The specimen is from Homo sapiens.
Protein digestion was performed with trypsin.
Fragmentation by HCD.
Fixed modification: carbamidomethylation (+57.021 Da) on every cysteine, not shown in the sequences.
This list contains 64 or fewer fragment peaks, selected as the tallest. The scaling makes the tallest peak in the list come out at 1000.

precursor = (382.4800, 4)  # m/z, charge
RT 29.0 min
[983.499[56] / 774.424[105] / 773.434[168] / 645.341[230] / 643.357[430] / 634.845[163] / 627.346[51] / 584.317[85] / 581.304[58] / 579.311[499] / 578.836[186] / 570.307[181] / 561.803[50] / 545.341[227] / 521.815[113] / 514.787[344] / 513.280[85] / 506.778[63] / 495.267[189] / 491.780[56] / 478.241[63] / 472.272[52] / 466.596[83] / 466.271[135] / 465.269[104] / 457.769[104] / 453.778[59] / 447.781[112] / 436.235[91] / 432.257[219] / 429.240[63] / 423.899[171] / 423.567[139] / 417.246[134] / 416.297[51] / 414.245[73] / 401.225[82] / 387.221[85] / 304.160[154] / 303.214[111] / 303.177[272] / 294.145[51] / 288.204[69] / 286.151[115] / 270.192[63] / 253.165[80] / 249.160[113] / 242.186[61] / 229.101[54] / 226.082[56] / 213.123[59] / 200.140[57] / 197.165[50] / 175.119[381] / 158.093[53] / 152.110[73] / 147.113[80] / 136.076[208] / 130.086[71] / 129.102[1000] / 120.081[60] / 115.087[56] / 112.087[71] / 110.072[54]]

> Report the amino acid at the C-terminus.
Lysine, written K.

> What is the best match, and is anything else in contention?
#1 LKENLRPMIERK (90%)

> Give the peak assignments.
112.09  imm R-NH3
129.10  y1-H2O
130.09  y1-NH3
147.11  y1
152.11  y2^2
242.19  b2
303.21  y2
387.22  y6^2
414.25  y3-H2O
429.24  y10^3
432.26  y3
465.27  y7^2
491.78  b8^2
513.28  int ENLR
521.82  y8^2
545.34  y4
578.84  y9^2
634.85  y10-NH3^2
643.36  y10^2
773.43  y6

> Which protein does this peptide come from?
Dedicator of cytokinesis protein 8 (DOCK8, Q8NF50), residues 2053 to 2064.